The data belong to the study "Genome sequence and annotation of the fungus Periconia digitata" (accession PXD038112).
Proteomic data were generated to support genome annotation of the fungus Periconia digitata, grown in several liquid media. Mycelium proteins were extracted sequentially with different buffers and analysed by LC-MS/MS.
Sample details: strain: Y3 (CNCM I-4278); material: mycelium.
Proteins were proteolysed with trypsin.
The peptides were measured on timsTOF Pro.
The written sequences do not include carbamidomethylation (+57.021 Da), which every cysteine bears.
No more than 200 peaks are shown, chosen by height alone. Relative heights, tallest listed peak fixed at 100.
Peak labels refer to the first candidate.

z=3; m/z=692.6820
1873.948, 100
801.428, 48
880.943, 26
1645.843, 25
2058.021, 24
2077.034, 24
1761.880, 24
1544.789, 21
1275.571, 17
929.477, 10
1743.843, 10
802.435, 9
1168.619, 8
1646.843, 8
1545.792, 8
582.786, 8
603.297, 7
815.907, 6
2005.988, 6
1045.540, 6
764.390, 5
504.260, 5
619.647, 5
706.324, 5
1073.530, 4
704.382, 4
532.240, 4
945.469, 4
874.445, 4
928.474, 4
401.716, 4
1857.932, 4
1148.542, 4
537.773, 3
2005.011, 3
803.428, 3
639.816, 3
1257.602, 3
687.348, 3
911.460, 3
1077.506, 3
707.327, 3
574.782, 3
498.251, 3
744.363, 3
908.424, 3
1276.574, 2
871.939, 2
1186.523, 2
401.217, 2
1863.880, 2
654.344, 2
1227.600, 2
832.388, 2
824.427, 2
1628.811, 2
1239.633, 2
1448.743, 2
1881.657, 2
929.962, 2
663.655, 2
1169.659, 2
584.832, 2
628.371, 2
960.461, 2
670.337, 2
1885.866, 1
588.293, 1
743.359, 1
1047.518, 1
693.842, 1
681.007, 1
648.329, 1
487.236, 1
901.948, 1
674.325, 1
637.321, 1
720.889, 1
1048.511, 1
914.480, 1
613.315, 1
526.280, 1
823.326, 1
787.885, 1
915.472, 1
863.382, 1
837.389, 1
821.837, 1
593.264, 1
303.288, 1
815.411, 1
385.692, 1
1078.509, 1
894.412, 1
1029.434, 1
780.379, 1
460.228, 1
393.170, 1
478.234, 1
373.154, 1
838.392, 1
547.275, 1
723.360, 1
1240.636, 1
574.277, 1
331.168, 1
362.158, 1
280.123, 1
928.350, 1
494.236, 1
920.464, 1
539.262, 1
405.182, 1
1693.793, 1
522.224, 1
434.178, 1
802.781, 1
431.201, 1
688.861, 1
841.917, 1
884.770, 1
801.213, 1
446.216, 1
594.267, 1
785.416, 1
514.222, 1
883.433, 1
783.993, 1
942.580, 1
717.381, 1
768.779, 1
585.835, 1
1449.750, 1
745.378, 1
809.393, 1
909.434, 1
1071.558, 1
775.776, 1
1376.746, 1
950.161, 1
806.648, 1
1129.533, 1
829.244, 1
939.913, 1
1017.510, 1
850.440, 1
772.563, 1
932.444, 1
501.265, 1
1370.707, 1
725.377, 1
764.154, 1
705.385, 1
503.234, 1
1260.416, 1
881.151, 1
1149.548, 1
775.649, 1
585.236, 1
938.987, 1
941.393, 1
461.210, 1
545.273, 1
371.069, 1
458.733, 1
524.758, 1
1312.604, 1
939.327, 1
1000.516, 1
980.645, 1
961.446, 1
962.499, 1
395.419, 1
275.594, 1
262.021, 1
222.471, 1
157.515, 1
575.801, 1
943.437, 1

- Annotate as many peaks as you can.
  504.26 [y(4)], 704.38 [y(6)], 801.43 [y(7)], 401.22 [y(7)(2+)], 929.48 [y(8)], 1000.52 [y(9)], 1071.56 [y(10)], 1168.62 [y(11)], 1239.63 [y(12)], 688.86 [y(13)(2+)], 1544.79 [y(15)], 1645.84 [y(16)], 880.94 [y(17)(2+)], 1873.95 [y(18)], 2005.01 [y(19)], 431.20 [b(4)], 532.24 [b(5)], 837.39 [b(8)], 908.42 [b(9)], 503.23 [b(10)(2+)], 574.28 [b(12)(2+)], 487.24 [y(4)-NH3], 687.35 [y(6)-NH3], 911.46 [y(8)-H2O], 575.80 [y(11)-H2O(2+)], 764.39 [y(15)-NH3(2+)], 1628.81 [y(16)-NH3], 1743.84 [y(17)-NH3], 871.94 [y(17)-H2O(2+)], 928.47 [y(18)-H2O(2+)], 514.22 [b(5)-H2O], 494.24 [b(10)-H2O(2+)], 1129.53 [b(12)-H2O], 1257.60 [b(13)-H2O], 809.39 [a(8)], 526.28 [internal PTVLD], 705.39 [y(6) M+1], 802.44 [y(7) M+1], 838.39 [b(8) M+1], 909.43 [b(9) M+1], 1240.64 [y(12) M+1], 1545.79 [y(15) M+1], 1646.84 [y(16) M+1]

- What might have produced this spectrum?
  AMLDTPAHAPAAQPTVLDEK
Probability: 99%

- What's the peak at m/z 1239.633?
  Ion y(12) is the peak at m/z 1239.633: the last 12 residues (APAAQPTVLDEK), charge 1+.

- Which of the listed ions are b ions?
  b4, b5, b8, b9, b10 and b12.

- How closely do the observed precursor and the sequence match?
  Error in ppm: -5.6 (calculated m/z 692.6859).

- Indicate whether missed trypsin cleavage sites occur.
  It has none.